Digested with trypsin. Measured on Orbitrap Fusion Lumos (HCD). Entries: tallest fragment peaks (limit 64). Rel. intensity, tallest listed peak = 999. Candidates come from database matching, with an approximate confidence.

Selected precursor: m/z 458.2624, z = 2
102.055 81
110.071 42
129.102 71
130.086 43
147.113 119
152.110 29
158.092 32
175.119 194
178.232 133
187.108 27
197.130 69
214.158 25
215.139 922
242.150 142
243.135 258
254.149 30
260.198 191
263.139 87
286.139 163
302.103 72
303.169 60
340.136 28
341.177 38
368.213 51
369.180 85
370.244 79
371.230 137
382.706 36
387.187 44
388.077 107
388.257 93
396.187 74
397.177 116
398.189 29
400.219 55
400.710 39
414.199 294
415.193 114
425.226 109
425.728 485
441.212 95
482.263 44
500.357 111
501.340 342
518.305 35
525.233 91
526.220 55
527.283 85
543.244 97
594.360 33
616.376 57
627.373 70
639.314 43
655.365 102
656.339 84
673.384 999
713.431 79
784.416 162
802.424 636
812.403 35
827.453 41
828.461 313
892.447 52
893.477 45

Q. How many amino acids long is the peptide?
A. Its length is 8 residues.

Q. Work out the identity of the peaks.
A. immonium E (102.06), y_1-H2O (129.10), y_1-NH3 (130.09), y_1 (147.11), a_2 (215.14), internal-LQ (242.15), b_2 (243.14), y_2 (260.20), internal-GDL (286.14), y_3-H2O (370.24), y_3-NH3 (371.23), y_3 (388.26), b_4-H2O (397.18), internal-GDLQ (414.20), y_4 (501.34), y_6 (673.38), y_7-H2O (784.42), y_7 (802.42)

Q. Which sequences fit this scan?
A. LEGDLQIK
Estimated confidence: secure, 99%

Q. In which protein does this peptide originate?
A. Sulfate adenylyltransferase (atps, Q60FC6, Pyropia yezoensis), residues 342 to 349 (other genes whose proteins hold it: 1).

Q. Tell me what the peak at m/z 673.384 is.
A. m/z 673.384: y_6, the last 6 residues (GDLQIK), charge 1+.

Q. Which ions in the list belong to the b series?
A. b2.